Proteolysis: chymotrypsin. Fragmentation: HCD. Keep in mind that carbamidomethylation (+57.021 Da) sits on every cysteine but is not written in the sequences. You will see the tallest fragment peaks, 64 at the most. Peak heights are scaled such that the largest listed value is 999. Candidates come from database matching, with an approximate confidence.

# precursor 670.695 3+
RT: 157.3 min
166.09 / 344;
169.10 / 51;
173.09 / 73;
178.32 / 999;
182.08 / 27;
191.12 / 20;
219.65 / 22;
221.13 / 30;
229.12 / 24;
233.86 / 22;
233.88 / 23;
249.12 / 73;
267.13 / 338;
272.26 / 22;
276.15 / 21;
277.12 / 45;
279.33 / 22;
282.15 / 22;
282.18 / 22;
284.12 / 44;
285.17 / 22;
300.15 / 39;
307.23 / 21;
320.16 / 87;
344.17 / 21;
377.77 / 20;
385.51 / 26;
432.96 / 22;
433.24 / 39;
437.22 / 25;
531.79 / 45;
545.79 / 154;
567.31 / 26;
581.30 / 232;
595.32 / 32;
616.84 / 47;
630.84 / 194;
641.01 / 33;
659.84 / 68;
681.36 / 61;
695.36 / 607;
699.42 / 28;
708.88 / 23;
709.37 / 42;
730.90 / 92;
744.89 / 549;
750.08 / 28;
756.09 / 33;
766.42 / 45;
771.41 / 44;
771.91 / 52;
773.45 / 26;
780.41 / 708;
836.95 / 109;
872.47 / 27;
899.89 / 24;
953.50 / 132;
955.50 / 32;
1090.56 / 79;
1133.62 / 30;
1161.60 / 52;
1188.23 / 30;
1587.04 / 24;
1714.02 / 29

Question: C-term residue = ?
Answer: That is phenylalanine (F).

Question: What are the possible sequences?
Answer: APLN[Deamidated]DSRVVHAVEVALATF
Confidence: very likely

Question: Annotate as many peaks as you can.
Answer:
166.09: y1
169.10: b2
173.09: int. AT
229.12: int. LN[Deamidated]
249.12: y2-H2O
267.13: y2
282.15: int. AVE-H2O
282.18: b3
300.15: int. AVE
320.16: y3-H2O
433.24: y4-H2O
437.22: int. HAVE
545.79: b10²⁺
581.30: b11²⁺
630.84: b12²⁺
695.36: b13²⁺
744.89: b14²⁺
771.41: b15-H2O²⁺
771.91: b15-H2O²⁺ 13C
780.41: b15²⁺
836.95: b16²⁺
872.47: b17²⁺
953.50: b9
1090.56: b10
1161.60: b11

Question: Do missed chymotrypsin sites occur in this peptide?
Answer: 2, namely after L3 and L16.